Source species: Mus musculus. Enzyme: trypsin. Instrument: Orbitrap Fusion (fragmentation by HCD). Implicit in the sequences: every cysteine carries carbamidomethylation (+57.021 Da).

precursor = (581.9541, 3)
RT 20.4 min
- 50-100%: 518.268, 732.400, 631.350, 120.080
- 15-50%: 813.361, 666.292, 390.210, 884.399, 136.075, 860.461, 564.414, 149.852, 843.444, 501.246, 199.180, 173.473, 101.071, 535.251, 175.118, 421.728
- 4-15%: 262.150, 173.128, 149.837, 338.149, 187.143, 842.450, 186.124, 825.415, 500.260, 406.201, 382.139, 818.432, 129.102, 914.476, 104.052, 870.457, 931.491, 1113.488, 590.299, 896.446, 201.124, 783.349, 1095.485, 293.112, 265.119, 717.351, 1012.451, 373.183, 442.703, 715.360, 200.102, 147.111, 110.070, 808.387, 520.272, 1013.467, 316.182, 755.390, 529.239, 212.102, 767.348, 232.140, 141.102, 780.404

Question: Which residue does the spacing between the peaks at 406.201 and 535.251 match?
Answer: The distance between the peaks is 129.050, which fits the residue mass of glutamate (E), 129.043.

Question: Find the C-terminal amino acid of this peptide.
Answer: Arginine [R].

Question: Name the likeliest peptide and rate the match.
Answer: K[GG]YEMFAQTLQQSR, high

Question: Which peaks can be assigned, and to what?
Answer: imm. Q at 101.071 | imm. M at 104.052 | imm. F at 120.080 | imm. Y at 136.075 | y_1 at 175.118 | internal-AQ at 200.102 | y_2 at 262.150 | internal-YE-CO at 265.119 | internal-YE at 293.112 | y_5^2 at 316.182 | y_3-NH3 at 373.183 | y_3 at 390.210 | b_2 at 406.201 | y_7-H2O^2 at 421.728 | b_6^2 at 442.703 | y_4-H2O at 500.260 | y_4-NH3 at 501.246 | y_4 at 518.268 | b_3 at 535.251 | y_5 at 631.350 | b_4 at 666.292 | y_6-NH3 at 715.360 | y_6 at 732.400 | b_5 at 813.361 | y_7-H2O at 842.450 | y_7-NH3 at 843.444 | y_7 at 860.461 | b_6 at 884.399 | y_8-NH3 at 914.476 | y_8 at 931.491 | b_7 at 1012.451 | b_8-H2O at 1095.485 | b_8 at 1113.488